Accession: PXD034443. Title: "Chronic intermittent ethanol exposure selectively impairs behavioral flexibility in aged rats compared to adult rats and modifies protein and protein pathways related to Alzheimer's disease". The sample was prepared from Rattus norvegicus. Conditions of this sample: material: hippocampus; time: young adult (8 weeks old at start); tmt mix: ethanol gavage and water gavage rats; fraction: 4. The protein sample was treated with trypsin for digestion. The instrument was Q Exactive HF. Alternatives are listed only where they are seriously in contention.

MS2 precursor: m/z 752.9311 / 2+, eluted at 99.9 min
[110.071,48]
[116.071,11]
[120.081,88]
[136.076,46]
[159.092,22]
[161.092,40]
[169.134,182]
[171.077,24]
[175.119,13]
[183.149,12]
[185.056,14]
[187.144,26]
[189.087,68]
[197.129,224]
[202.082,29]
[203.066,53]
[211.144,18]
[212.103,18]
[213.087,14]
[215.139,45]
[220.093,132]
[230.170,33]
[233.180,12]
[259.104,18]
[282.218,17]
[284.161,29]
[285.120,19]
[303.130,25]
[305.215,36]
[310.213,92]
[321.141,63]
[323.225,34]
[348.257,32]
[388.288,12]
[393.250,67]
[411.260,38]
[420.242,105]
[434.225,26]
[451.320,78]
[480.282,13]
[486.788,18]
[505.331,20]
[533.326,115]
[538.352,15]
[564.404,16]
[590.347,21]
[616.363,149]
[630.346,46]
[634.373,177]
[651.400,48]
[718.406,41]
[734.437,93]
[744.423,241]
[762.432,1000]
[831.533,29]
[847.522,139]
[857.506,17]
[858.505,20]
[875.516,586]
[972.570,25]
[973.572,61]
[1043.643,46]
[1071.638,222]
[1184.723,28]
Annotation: 161.09: int TS-CO, 169.13: int PV-CO, 171.08: int TS-H2O, 183.15: int LP-CO, 187.14: int LT-CO, 189.09: int TS, 197.13: int PV, 202.08: y2-H2O, 203.07: y2-NH3, 211.14: int LP, 215.14: int LT, 220.09: y2, 303.13: y3-H2O, 305.22: whole tag, 310.21: int LPV, 321.14: y3, 411.26: int PVIT, 420.24: b1, 434.23: y4, 505.33: a2, 533.33: b2, 616.36: b3-H2O, 630.35: y6, 634.37: b3, 734.44: a4, 744.42: prec-NH3++, 762.43: b4, 847.52: a5, 857.51: b5-H2O, 875.52: b5, 972.57: b6, 1043.64: a7, 1071.64: b7, 1184.72: b8
Candidates, best first:
1. (+304.21)-DLTQLPVITSN	very strong, 99%
Modifications: a TMTpro tag on the N-terminus; Formula: C60[13C]7H114N14[15N]2O22; Precursor mass error: +0.5 ppm; Share of listed intensity explained: 82%; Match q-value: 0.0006; Source protein: SEC24 homolog B, COPII coat complex component (Sec24b, A0ABK0LR69); Location: 606-616; Taxon: Rattus norvegicus; Measured neutral mass: 1503.848 Da; Peptide ends: one end was not made by the enzyme; Order taken from the database: S10-N11